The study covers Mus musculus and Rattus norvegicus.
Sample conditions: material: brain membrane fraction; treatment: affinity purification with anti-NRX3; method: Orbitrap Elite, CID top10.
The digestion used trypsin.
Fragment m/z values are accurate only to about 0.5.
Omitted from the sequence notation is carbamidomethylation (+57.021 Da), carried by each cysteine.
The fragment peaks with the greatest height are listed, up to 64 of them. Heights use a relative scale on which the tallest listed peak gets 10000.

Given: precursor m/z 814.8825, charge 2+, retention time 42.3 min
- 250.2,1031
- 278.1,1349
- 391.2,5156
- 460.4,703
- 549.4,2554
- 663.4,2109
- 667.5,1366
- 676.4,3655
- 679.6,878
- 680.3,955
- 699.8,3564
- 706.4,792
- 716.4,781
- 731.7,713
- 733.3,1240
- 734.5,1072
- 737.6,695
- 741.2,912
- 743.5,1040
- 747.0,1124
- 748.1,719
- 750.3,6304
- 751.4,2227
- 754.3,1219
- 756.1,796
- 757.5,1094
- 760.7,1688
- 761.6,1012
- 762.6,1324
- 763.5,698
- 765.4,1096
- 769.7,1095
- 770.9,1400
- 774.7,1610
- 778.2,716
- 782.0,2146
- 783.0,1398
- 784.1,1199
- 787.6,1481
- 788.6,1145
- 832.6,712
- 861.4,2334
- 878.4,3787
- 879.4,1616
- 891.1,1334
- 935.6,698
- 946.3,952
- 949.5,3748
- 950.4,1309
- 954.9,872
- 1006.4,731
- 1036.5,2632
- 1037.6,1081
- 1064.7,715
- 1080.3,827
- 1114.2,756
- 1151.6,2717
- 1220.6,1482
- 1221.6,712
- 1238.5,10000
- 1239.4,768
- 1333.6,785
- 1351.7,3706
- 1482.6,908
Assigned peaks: a2+ 250.2; b2+ or y2+ 278.1; y3+ or b3+ 391.2; b4-H2O+ 460.4; y5+ 549.4; y6+ 663.4; y13-H2O++ 667.5; y13++ 676.4; b6+ 680.3; b7-H2O+ or y7-NH3+ 733.3; y7+ 750.3; y7+ iso1 751.4; b8-H2O+ or y8-NH3+ 861.4; y8+ 878.4; y9+ 949.5; y9+ iso1 950.4; y10+ 1036.5; y10+ iso1 1037.6; b10+ 1080.3; y11+ 1151.6; y12-H2O+ or b12-H2O+ 1220.6; y12+ 1238.5; y12+ iso1 1239.4; y13+ 1351.7; b14+ 1482.6
ID: NYISN(+0.98)SAQSNGTLMK
Probability: 0.98
Close rivals: none found
Modifications: deamidation on N5
Calculated mass: 1627.7512 Da
Stretches of unproven order: N1-Y2, G11-M14